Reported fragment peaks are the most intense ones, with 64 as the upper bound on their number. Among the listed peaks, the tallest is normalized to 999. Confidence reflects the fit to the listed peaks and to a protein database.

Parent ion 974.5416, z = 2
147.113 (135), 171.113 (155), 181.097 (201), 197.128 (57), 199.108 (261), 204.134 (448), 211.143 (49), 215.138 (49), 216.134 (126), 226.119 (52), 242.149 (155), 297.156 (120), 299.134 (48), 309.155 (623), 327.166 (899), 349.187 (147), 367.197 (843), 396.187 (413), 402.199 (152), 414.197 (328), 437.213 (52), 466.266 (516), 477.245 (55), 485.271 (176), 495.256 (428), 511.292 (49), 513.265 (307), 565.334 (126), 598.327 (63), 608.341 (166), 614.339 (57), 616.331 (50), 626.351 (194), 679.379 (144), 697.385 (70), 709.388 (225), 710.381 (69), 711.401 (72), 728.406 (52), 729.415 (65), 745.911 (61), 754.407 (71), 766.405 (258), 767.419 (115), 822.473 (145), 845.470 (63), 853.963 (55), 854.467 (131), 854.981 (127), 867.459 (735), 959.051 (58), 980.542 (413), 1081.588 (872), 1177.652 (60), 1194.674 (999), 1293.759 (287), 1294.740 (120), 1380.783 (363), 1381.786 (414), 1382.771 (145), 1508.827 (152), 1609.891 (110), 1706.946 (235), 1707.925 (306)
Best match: GAIPTQSVLTITSNVVYGK (99%)
Elemental formula: C87H146N22O28
Mass error: +0.5 ppm
Cleavages seen: 16 of 18
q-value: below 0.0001
Order not fixed by the main ion series: G1-I3
Assignments: y1 147.113, internal PT-CO 171.113, internal PT-H2O 181.097, internal LT-H2O 197.128, internal PT 199.108, y2 204.134, internal IP 211.143, internal LT 215.138, b3 242.149, internal PTQ-H2O 309.155, internal PTQ 327.166, y3-H2O 349.187, y3 367.197, internal TSNV 402.199, internal PTQS 414.197, y4 466.266, internal PTQSV 513.265, y5 565.334, internal PTQSVL 626.351, y6 679.379, y14-H2O(2+) 745.911, b8 754.407, y7 766.405, y16(2+) 853.963, y8 867.459, y9 980.542, y10 1081.588, y11-NH3 1177.652, y11 1194.674, y12 1293.759, y13 1380.783, y13 iso1 1381.786, y14 1508.827, y15 1609.891, y16 1706.946

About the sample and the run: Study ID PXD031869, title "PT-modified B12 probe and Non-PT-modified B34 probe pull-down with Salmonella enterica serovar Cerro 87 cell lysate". Species sampled: Salmonella enterica subsp. enterica serovar Cerro. Streptavidin bead pull-down with biotinylated DNA probes, SDS-PAGE, in-gel trypsin digestion, Strata X desalting, nano-LC C18 (44 min gradient), Q Exactive HCD MS/MS, Mascot search. Conditions of this sample: strain: Cerro 87; material: cell lysate pull-down; medium: LB; treatment: PT-modified DNA probe B12 pull-down. Cleavage enzyme: trypsin. Measurements were performed with Q Exactive as the instrument.